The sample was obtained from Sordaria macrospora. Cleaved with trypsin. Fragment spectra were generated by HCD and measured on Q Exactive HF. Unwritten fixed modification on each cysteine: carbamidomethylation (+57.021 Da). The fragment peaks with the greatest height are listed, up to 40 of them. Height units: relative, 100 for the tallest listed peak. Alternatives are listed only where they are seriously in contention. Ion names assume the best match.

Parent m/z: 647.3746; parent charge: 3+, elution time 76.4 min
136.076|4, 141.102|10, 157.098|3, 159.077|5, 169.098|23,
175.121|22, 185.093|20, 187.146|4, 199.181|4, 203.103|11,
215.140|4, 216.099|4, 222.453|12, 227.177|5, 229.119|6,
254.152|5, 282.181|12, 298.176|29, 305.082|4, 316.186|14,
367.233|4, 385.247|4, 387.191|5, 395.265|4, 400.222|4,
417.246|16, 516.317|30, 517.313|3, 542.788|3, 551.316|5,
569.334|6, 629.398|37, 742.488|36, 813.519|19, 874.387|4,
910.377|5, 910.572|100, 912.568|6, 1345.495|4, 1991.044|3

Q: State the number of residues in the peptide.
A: Peptide length = 18 residues.

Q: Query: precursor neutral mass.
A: Result 1939.102 Da; calc: (m/z − 1.00728) × 3.

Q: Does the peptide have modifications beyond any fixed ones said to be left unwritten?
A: No, nothing to report.

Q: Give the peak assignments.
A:
175.121 y1
417.246 y3
516.317 y4
629.398 y5
742.488 y6
813.519 y7
910.572 y8
203.103 b2
316.186 b3
400.222 y3-NH3
185.093 b2-H2O
298.176 b3-H2O
569.334 b6-H2O
141.102 int PA-CO
159.077 int GT
169.098 int PA
187.146 int TL-CO
199.181 int LL-CO
215.140 int TL
216.099 int SQ
227.177 int LL
229.119 int ID
282.181 int PAL
385.247 int TLLG
387.191 int GTID
395.265 int PALL

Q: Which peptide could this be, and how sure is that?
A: TTLLGTIDSQPALLVLER 0.99

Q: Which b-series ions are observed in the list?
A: b2 and b3.

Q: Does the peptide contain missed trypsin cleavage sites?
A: Zero.

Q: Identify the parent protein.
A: Scavenger mRNA decapping enzyme (SMACR_07057, A0A8S8ZF18), residues 30 to 47.

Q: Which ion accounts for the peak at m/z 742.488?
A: m/z 742.488 = y6; the last 6 residues (LLVLER), charge 1+.